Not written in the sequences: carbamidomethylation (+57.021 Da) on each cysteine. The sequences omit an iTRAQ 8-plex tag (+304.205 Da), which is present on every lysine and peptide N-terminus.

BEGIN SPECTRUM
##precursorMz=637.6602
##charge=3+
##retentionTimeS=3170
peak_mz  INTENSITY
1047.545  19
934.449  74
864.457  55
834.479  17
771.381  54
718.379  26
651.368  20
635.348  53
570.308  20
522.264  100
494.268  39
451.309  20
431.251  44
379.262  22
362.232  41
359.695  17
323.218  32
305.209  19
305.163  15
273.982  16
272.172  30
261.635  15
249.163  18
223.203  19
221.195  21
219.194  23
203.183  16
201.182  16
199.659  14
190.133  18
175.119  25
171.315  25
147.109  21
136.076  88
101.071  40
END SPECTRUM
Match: GCLTQLYSNTFFR 0.99
Chemical formula: C79[13C]7H131N22[15N]O24S
Order not shown by the fragments: T4-Q5, S8-N9, T10-F12
Ion assignments: 101.071 imm. Q | 136.076 imm. Y | 175.119 y1+ | 305.163 y2-NH3+ | 362.232 b1+ | 494.268 a2+ | 522.264 b2+ | 570.308 y4+ | 635.348 b3+ | 718.379 b4-H2O+ | 771.381 y6+ | 864.457 b5+ | 934.449 y7+ | 1047.545 y8+

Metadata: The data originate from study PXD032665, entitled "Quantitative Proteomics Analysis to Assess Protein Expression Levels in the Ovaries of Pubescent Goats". The sample comes from Capra hircus. Experimental condition: strain: Anhui white goat; material: ovary; itraq mix: prepubertal and pubertal ovaries. Enzymatic digestion was performed using trypsin. What were the spectra measured on? Q Exactive HF.